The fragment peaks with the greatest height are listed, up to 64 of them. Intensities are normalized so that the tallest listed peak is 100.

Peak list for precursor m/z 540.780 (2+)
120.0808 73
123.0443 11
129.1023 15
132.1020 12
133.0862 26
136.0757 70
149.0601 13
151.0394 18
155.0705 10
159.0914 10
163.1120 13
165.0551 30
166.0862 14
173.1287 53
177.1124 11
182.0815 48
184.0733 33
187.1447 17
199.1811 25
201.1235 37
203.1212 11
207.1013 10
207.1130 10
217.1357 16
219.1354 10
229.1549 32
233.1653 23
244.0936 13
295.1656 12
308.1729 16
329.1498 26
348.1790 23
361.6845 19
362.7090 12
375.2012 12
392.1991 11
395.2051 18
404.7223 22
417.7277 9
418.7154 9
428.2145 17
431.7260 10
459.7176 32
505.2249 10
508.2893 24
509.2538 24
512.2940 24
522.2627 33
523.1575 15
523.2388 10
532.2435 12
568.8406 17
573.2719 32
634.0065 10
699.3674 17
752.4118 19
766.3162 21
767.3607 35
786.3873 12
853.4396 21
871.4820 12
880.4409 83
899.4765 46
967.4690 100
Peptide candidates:
#1 LSLGHPFFY, 99%
Mods: none
Intensity explained: 45%
Cleavages seen: 5 of 8
Protein's organism: Homo sapiens
Observed mass: 1079.545 Da
Assigned peaks: 182.0815 [y1], 329.1498 [y2], 573.2719 [y4], 880.4409 [y7], 967.4690 [y8], 201.1235 [b2], 508.2893 [b5], 752.4118 [b7], 899.4765 [b8], 173.1287 [a2], 871.4820 [a8], 308.1729 [int. LGH], 392.1991 [int. PFF], 395.2051 [int. SLGH], 120.0808 [imm F], 136.0757 [imm Y]

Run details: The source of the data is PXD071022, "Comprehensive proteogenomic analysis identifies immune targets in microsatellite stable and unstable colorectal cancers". The sample was taken from Homo sapiens. Take into account that no protease digestion was applied to these peptides. Instrument: Orbitrap Ascend.